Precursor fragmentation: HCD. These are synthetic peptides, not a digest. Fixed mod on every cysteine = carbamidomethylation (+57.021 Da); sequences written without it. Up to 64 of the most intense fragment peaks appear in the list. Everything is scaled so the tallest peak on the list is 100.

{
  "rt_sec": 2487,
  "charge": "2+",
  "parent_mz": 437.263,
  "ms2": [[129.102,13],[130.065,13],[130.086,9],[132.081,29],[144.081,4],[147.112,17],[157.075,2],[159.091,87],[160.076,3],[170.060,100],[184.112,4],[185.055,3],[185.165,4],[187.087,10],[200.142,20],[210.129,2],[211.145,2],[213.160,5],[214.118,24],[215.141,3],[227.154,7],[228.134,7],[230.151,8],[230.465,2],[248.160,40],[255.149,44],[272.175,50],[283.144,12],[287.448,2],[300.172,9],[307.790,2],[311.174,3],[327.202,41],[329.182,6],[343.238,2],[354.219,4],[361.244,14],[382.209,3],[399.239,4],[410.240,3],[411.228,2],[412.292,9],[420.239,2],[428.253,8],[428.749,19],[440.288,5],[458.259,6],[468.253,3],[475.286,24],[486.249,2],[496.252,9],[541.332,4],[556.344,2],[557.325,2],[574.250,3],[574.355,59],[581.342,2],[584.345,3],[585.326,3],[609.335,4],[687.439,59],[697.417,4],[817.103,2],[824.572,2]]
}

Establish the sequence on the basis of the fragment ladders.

Neutral precursor mass: 872.511 Da, from m/z 437.263 at charge 2+.

y series, read from the C-terminus, beginning at water plus a proton (19.018):
y1 147.112: +128.094 = K
y2 248.160: +101.048 = T
y3 361.244: +113.084 = L/I
y4 475.286: +114.042 = N
y5 574.355: +99.069 = V
y6 687.439: +113.084 = L/I
Interval from the last y ion to the full peptide (MH+): 186.08 = W

b ions read from the N-terminal end; the starting point is a proton (1.007):
b2 300.172: +299.165 = possibly L/I + W (order not shown)
b3 399.239: +99.067 = V

Sequence matched: WLVNITK (theoretical mass 872.512 Da). The ladders do not distinguish L from I.

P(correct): 99%
Assigned peaks: y1-H2O (129.102); y1-NH3 (130.086); y1 (147.112); imm. W (159.091); LV-CO internal (185.165); LV internal (213.160); VN internal (214.118); IT internal (215.141); NI internal (228.134); y2-H2O (230.151); y2 (248.160); a2 (272.175); b2 (300.172); LVN internal (327.202); NIT internal (329.182); y3 (361.244); b3 (399.239); precursor-H2O^2 (428.253); precursor-NH3^2 (428.749); LVNI internal (440.288); y4-NH3 (458.259); y4 (475.286); b4-NH3 (496.252); y5-H2O (556.344); y5-NH3 (557.325); y5 (574.355); b5-NH3 (609.335); y6 (687.439)